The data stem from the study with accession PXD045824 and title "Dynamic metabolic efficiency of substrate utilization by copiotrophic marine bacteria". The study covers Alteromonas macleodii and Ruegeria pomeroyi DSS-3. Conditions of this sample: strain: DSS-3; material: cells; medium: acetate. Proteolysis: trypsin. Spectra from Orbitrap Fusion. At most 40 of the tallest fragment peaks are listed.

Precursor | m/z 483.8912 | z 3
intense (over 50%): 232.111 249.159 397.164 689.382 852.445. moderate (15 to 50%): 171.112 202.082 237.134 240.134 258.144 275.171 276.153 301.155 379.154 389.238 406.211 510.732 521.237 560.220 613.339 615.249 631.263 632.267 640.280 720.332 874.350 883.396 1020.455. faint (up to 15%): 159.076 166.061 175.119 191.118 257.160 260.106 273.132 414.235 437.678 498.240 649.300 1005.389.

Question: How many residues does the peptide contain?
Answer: It contains 12 residues.

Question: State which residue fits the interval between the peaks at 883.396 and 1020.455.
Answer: Observed 137.059, residue mass 137.059, matched to histidine (H).

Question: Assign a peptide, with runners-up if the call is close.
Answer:
1. GLC[+57.0215]VHYAQDMQK, almost certain, 99%

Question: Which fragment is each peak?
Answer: b(2) (171.112), y(2)-H2O (257.160), y(2)-NH3 (258.144), y(2) (275.171), internal C[+57.0215]VH (397.164), y(3) (406.211), y(8)++ (510.732), y(4) (521.237), y(5)-NH3 (632.267), y(10)++ (640.280), y(5) (649.300), y(6) (720.332), y(7) (883.396), y(8) (1020.455)